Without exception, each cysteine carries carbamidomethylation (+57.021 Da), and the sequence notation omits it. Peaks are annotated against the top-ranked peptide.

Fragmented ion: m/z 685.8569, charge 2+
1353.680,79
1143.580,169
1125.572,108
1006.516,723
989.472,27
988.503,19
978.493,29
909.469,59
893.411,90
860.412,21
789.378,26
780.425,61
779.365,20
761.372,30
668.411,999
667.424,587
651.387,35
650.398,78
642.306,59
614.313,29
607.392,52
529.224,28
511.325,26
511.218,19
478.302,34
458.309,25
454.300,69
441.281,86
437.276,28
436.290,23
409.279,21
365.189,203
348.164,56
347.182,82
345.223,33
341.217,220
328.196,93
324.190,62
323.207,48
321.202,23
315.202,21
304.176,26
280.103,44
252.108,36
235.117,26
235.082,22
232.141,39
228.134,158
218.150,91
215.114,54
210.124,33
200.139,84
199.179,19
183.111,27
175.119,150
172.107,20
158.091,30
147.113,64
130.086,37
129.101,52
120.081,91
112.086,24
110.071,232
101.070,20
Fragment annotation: {"y1 +K": 147.113, "y2 +A": 218.150, "y4 +LF": 478.302, "y7 +SSQ": 780.425, "y8 +E": 909.469, "y9 +P": 1006.516, "y10 +H": 1143.580, "b2 +LN": 228.134, "b3 +H": 365.189, "b8": 893.411, "y1-H2O": 129.101, "y1-NH3": 130.086, "y10-H2O": 1125.572, "b2-H2O": 210.124, "b3-H2O": 347.182, "b3-NH3": 348.164, "b9-NH3": 989.472, "a2": 200.139, "internal HP": 235.117, "internal NH": 252.108, "internal PESSQ": 529.224, "internal PESSQL": 642.306, "imm. Q": 101.070, "imm. H": 110.071, "imm. F": 120.081}
Putative peptide: LNHPESSQLFAK
Certainty: 0.99
Next best: none close
PTMs: none | Molecular formula: C61H95N17O19 | Monoisotopic mass: 1369.6990 Da | Precursor mass error: +0.2 ppm | Intensity explained: 45% | Cleavages seen: 7 of 11 | Order taken from the database: L1-N2, S6-Q8, L9-F10

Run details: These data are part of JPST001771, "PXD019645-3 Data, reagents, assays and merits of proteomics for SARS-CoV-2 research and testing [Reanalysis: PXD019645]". Enzymatic digestion was performed using trypsin. MS used: Orbitrap Fusion Lumos.